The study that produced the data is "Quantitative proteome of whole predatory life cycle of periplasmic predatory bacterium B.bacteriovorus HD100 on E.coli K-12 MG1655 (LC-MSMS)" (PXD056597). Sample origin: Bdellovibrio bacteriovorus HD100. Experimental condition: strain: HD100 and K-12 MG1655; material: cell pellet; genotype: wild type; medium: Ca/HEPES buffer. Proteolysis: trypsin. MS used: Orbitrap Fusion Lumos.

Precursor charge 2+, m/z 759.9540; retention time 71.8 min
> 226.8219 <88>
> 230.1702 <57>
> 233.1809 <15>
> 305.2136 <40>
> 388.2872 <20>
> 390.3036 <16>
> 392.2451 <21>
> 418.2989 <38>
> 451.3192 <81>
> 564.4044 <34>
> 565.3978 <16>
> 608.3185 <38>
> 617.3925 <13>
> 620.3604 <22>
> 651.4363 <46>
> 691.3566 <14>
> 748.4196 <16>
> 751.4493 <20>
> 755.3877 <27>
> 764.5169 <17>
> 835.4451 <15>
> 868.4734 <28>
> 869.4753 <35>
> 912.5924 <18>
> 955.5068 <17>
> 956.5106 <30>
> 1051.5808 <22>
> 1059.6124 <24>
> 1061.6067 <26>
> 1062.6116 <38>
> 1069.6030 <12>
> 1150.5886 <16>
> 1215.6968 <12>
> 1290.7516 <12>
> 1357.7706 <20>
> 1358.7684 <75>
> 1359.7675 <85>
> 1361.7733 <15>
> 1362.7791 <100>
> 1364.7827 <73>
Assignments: y_1 +K(+304.21) at 451.3192, y_2 +L at 564.4044, y_3 +S at 651.4363, y_4 +L at 764.5169, b_1 +(+304.21)-S at 392.2451, b_3 +SE at 608.3185, b_4 +F at 755.3877, b_5 +L at 868.4734, b_6 +S at 955.5068, parent-NH3^2 at 751.4493, intact tag at 305.2136
ID: (+304.21)-SSEFLSLK(+304.21) [99%]
Chemical formula: C57[13C]14H117N11[15N]4O20 | Calculated mass: 1517.8950 Da | Backbone bonds with an ion: 6 of 7 | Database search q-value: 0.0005 | Source protein: Ribonuclease P protein component (rnpA, Q6MGL2) | Position in protein: 12-19 | Protein's organism: Bdellovibrio bacteriovorus | Measured neutral mass: 1517.893 Da